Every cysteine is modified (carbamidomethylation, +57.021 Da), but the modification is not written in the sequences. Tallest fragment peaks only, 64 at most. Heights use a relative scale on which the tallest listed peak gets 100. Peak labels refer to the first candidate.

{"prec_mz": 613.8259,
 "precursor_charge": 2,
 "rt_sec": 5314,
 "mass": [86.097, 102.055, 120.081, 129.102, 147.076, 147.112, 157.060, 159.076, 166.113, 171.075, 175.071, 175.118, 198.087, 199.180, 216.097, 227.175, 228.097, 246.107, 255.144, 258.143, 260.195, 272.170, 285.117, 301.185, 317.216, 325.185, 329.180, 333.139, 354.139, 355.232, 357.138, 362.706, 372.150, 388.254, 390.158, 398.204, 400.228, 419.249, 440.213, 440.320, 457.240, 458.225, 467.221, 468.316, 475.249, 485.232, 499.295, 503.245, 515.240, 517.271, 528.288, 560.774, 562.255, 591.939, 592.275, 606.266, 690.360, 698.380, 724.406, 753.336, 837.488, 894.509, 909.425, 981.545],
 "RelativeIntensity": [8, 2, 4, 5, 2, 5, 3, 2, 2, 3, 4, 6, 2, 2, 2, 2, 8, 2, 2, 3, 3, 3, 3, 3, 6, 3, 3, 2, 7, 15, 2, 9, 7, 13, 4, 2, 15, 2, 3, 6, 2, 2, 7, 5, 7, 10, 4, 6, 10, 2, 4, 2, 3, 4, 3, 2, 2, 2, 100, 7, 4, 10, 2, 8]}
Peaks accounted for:
m/z 175.12: y1 +R
m/z 400.23: y3 +PQ
m/z 528.29: y4 +Q
m/z 724.41: y6 +PV
m/z 362.71: y6^2
m/z 837.49: y7 +L
m/z 419.25: y7^2
m/z 894.51: y8 +G
m/z 981.55: y9 +S
m/z 175.07: b2 +SS
m/z 246.11: b3 +A
m/z 333.14: b4 +S
m/z 390.16: b5 +G
m/z 503.25: b6 +L
m/z 157.06: b2-18
m/z 228.10: b3-18
m/z 372.15: b5-18
m/z 485.23: b6-18
m/z 147.08: a2
m/z 475.25: a6
m/z 159.08: internal SA
m/z 198.09: internal ASG-18
m/z 216.10: internal ASG
m/z 258.14: internal SGL
m/z 325.19: internal PVQ
m/z 329.18: internal ASGL
m/z 86.10: Imm-L/I
Leading candidate: SSASGLPVQPQR
Assignment confidence: 0.98
Modifications: none
Molecular formula: C51H87N17O18
Precursor mass error: -3.5 ppm
Observed mass: 1225.637 Da

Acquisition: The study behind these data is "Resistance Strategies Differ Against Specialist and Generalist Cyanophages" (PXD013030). The sample: organism: Synechococcus; treatment: cyanophage infection. Enzyme used for proteolysis: trypsin. Mass spectrometer: Q Exactive. Fragmentation method: HCD.